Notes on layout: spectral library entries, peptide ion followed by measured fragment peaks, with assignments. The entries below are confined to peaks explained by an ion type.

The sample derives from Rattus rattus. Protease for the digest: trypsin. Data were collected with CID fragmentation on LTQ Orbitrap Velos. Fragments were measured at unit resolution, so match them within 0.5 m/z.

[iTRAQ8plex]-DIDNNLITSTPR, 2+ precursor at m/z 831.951
272.24[6] <y2>, 420.36[88] <b1>, 421.35[10] <b1 isotope>, 460.37[6] <y4>, 533.37[15] <b2>, 561.37[24] <y5>, 648.47[72] <b3>, 649.45[15] <b3 isotope>
674.55[17] <y6>, 762.50[9] <b4>, 787.65[10] <y7>, 876.57[17] <b5>, 901.72[18] <y8>, 971.64[9] <b6-18>, 989.66[29] <b6>, 990.65[9] <b6 isotope>
1015.69[100] <y9>, 1016.70[64] <y9 isotope>, 1102.73[21] <b7>, 1103.70[11] <b7 isotope>, 1130.64[33] <y10>, 1131.64[18] <y10 isotope>, 1226.68[6] <y11-17>, 1243.70[69] <y11>
1244.67[41] <y11 isotope>
Confidence: 0.99

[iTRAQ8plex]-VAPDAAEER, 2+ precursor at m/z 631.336
287.21[3] <y2-17>, 304.26[34] <y2>, 376.39[14] <a1>, 404.38[70] <b1>, 405.39[8] <b1 isotope>, 447.41[3] <a2>, 475.36[37] <b2>, 476.40[6] <b2 isotope>
575.30[80] <y5>, 576.31[19] <y5 isotope>, 673.31[4] <y6-17>, 687.49[39] <b4>, 688.45[12] <b4 isotope>, 690.34[6] <y6>, 758.62[3] <b5>, 787.44[55] <y7>
788.45[17] <y7 isotope>, 829.54[5] <b6>, 841.48[2] <y8-17>, 858.49[100] <y8>, 859.48[35] <y8 isotope>, 1087.60[8] <b8>, 1088.61[4] <b8 isotope>
Confidence: 0.99

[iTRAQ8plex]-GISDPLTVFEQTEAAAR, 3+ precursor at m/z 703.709
246.18[35] <y2>, 317.27[27] <y3>, 388.25[52] <y4>, 389.31[8] <y4 isotope>, 475.36[15] <b2>, 495.02[17] <b7^2+>, 502.96[16] <y9-18^2+>, 511.89[14] <y9^2+>
517.28[46] <y5>, 518.30[13] <y5 isotope>, 535.29[100] <b8-18^2+>, 552.54[8] <y10-18^2+>, 561.40[10] <y10^2+>, 602.98[8] <y11-18^2+>, 612.05[12] <y11^2+>, 618.28[82] <y6 or b9^2+>
677.47[43] <b4>, 678.44[10] <b4 isotope>, 728.47[23] <y7-18>, 746.49[52] <y7>, 747.47[15] <y7 isotope>, 788.24[30] <b12-18^2+>, 797.24[81] <b12^2+>, 852.76[58] <b13-18^2+>
861.69[27] <b13^2+>, 875.52[56] <y8>, 876.61[23] <y8 isotope>, 887.68[37] <b6>, 888.64[21] <b6 isotope>, 897.29[64] <b14^2+>, 932.80[89] <b15^2+>, 968.32[61] <b16^2+>
970.62[48] <b7-18>, 971.66[21] <b7-18 isotope>, 988.65[31] <b7>, 989.69[10] <b7 isotope>, 1004.55[25] <y9-18>, 1005.60[18] <y9-18 isotope>, 1022.57[45] <y9>, 1023.54[25] <y9 isotope>
1087.65[57] <b8>, 1088.66[33] <b8 isotope>, 1234.68[14] <b9>, 1235.69[12] <b9 isotope>
Confidence: 0.99